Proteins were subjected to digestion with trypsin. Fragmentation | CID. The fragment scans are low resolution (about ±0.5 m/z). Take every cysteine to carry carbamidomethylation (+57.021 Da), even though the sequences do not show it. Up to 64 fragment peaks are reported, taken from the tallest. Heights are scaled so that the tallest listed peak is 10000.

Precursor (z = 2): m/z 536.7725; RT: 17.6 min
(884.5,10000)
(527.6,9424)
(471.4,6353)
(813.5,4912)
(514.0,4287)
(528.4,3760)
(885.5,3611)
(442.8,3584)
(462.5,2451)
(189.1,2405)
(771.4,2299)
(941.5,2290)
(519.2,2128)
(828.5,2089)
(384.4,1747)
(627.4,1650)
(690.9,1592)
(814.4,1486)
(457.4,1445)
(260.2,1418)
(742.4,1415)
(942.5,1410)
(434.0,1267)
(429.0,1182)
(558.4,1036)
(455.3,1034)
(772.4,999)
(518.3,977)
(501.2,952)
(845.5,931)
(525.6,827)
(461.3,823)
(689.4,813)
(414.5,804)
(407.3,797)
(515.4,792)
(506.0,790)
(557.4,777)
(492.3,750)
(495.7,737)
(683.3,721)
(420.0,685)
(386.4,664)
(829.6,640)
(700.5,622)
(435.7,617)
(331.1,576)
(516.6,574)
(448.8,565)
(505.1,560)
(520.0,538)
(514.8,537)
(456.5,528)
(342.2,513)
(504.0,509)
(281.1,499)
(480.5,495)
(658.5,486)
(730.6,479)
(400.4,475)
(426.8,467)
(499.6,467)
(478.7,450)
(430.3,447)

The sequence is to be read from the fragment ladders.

A neutral mass of 1071.530 Da follows from the precursor at m/z 536.7725 with charge 2+.

Here is the y series, read from the C-terminus and starting from water plus a proton (19.018):
y2 189.1: +170.1 = perhaps A + V, or G + L/I (order unknown)
y3 260.2: +71.1 = A
y4 331.1: +70.9 = A
y(n) 689.4: +358.3 = an unresolved gap
y(n) 845.5: +156.1 = R
Last y -> MH+ (whole peptide): 227.0 = perhaps A + R, or K/Q + V, or L/I + N (order unknown)

b series, N-terminal end first, starting from the mass of a proton (1.007):
b(n) 384.4: +383.4 = an unresolved gap
b(n) 455.3: +70.9 = A
b(n) 627.4: +172.1 = perhaps A + T, or D + G (order unknown)
b(n) 742.4: +115.0 = D
b(n) 813.5: +71.1 = A
b(n) 884.5: +71.0 = A
b(n) 941.5: +57.0 = G
Taking water and the last b ion from MH+ leaves 113.0 = L/I

What the steps support is <227.0>RA<172.1>DAAGL; they leave the rest open. Each L may be isoleucine.

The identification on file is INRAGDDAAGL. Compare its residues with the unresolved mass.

IN weighs 227.127, for the gap of 227.0.
GD weighs 172.048, for the gap of 172.1.
Its calculated mass is 1071.531 Da, and the precursor gives 1071.530.

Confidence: 99%
Assignments:
y2: 189.1
y3: 260.2
y4: 331.1
b3: 384.4
b9++: 442.8
b4: 455.3
b10++ or y10-H2O++: 471.4
p-H2O++: 527.6
b6: 627.4
y8: 689.4
b7: 742.4
b8: 813.5
b8 13C: 814.4
y9: 845.5
b9: 884.5
b9 13C: 885.5
b10: 941.5